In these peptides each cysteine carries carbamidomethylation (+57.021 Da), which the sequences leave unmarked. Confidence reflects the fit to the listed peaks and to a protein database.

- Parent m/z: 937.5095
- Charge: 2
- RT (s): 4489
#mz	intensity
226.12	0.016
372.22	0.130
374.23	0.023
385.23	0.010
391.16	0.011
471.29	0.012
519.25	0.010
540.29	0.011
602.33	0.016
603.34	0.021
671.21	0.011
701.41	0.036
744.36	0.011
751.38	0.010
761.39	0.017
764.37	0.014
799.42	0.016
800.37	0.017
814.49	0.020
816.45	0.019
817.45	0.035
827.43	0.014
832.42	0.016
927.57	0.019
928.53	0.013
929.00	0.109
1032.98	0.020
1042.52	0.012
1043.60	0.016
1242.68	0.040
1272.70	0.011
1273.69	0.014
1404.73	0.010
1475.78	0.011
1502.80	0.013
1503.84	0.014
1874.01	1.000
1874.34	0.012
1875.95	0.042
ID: EIKNFEADILVMVPQK
Match probability: 0.99
Alternative assignments: -
Mods: none
Theoretical neutral mass: 1873.0019 Da
Mass error: +1.3 ppm
Bond coverage: 9 of 15
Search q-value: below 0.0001
Source protein: Nucleotide-binding universal stress protein, UspA family (SAMN05444388_104354, A0A1M5MY90)
Protein positions: 232-247
Species: Flavobacterium johnsoniae
Precursor neutral mass: 1873.004 Da
Peak annotations: parent 1874.01, y(3) 372.22, parent-17(2+) 929.00, y(11) 1242.68, y(6) 701.41, y(7) 814.49, y(8) 927.57, y(14)(2+) 816.45, b(6) 761.39, y(5) 602.33, b(7) 832.42, b(11) M+1 1273.69, b(13) 1502.80, b(9)-18 1042.52, b(11) 1272.70, internal NFE 391.16, b(6)-17 744.36

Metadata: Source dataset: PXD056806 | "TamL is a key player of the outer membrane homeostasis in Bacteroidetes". The sample analysed here came from Flavobacterium johnsoniae. Experimental condition: medium: CYE medium. Protease used: trypsin. Instrument for these spectra: timsTOF Pro.